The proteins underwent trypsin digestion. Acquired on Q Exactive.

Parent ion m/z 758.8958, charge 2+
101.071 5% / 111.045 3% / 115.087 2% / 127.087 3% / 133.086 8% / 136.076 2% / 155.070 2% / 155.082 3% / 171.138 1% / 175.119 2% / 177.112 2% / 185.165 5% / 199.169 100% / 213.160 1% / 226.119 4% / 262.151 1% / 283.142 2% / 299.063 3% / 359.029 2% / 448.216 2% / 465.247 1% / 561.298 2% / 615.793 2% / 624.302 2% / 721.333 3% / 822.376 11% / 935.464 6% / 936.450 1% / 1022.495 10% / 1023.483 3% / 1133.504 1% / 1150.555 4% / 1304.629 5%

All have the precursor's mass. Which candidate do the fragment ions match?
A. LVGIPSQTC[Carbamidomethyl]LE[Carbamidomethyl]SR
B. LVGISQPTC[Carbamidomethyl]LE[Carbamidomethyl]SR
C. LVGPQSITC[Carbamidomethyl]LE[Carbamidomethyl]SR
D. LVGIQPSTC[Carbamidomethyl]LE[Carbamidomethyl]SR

Option C, LVGPQSITC[Carbamidomethyl]LE[Carbamidomethyl]SR. Compare the matched b and y ions: 9 for A, 9 for B, 12 for C and 9 for D.

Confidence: fairly high, 90%
Peak annotations: 101.071 [immonium Q], 175.119 [y1], 185.165 [a2], 213.160 [b2], 262.151 [y2], 283.142 [int GPQ], 448.216 [y3], 561.298 [y4], 615.793 [y10-NH3++], 624.302 [y10++], 721.333 [y5], 822.376 [y6], 935.464 [y7], 1022.495 [y8], 1150.555 [y9], 1304.629 [y11]